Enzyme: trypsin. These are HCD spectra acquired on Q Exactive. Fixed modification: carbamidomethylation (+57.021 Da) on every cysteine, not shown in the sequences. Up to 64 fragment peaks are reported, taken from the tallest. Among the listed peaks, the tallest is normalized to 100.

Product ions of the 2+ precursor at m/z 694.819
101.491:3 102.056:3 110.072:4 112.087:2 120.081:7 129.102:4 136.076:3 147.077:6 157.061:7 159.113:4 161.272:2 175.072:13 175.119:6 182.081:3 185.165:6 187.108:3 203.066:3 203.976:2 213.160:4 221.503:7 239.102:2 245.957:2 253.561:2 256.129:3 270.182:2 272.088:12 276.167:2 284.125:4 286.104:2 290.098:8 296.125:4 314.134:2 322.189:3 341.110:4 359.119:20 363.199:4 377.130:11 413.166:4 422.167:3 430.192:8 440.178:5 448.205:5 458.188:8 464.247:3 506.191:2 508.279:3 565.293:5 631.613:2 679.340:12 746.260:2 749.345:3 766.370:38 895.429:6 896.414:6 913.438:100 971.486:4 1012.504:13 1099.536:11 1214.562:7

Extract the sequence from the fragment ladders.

In neutral form, the 2+ precursor at m/z 694.819 has a mass of 1387.623 Da.

For the y series, read from the C-terminus and start from water plus a proton (19.018):
y1 175.119: +156.101 = R
y2 276.167: +101.048 = T
y3 363.199: +87.032 = S
y4 464.247: +101.048 = T
y5 565.293: +101.046 = T
y6 679.340: +114.047 = N
y7 766.370: +87.030 = S
y8 913.438: +147.068 = F
y9 1012.504: +99.066 = V
y10 1099.536: +87.032 = S
y11 1214.562: +115.026 = D
Taking the last y ion from MH+ leaves 174.07 = maybe S + S

Here is the b series, read from the N-terminus and starting from a proton (1.007):
b2 175.072: +174.065 = maybe S + S
b3 290.098: +115.026 = D
b4 377.130: +87.032 = S

Together the steps give {174.065}DSVFSNTTSTR, with each open stretch written as its mass.

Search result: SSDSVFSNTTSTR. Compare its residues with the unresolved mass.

174.065: SS, 174.064 by calculation
The whole peptide comes to 1387.622 Da, against 1387.623 measured.

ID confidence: very high
Peak assignments: imm. R-NH3 = 112.087 | imm. F = 120.081 | a2 = 147.077 | b2-H2O = 157.061 | int(SV-CO) = 159.113 | b2 = 175.072 | y1 = 175.119 | int(SV) = 187.108 | int(SD) = 203.066 | b3-H2O = 272.088 | y2 = 276.167 | b3 = 290.098 | b4-H2O = 359.119 | y3 = 363.199 | b4 = 377.130 | b5-H2O = 458.188 | y4 = 464.247 | y5 = 565.293 | y6 = 679.340 | y7-NH3 = 749.345 | y7 = 766.370 | y8-H2O = 895.429 | y8-NH3 = 896.414 | y8 = 913.438 | y9 = 1012.504 | y10 = 1099.536 | y11 = 1214.562